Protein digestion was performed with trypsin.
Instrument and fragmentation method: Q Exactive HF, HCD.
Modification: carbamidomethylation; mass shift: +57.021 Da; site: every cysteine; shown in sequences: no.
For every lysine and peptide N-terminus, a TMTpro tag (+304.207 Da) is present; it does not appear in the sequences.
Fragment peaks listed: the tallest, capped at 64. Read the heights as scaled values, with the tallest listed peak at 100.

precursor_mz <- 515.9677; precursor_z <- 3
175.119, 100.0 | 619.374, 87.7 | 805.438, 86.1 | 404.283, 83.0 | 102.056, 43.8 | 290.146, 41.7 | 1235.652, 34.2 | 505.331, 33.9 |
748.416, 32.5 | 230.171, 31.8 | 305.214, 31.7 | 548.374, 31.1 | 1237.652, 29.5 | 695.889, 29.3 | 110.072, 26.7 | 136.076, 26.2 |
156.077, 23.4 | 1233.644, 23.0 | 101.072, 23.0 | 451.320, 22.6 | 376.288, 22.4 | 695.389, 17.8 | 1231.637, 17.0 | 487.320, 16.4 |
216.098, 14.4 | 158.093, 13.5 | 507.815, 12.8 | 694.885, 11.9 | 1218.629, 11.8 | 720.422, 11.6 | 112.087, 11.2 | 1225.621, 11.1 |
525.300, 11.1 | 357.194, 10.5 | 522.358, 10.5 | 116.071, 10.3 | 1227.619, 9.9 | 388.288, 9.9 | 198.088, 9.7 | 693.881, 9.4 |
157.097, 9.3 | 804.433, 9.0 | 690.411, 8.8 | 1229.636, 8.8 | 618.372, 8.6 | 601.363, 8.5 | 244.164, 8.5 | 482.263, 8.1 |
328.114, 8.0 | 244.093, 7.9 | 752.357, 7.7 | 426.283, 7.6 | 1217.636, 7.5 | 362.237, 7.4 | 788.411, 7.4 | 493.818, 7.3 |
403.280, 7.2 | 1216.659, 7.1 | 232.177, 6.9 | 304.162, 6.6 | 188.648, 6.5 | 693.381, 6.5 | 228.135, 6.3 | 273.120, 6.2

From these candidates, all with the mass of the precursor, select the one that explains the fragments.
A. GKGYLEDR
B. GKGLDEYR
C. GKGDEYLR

(A)

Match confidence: almost certain
Ion assignments: 175.119 y1+, 102.056 imm(E), 290.146 y2+, 305.214 whole tag, 136.076 imm(Y), 158.093 y1-NH3+, 507.815 b4++, 112.087 imm(R-NH3), 752.357 y6+, 426.283 b3++, 362.237 b1+, 273.120 y2-NH3+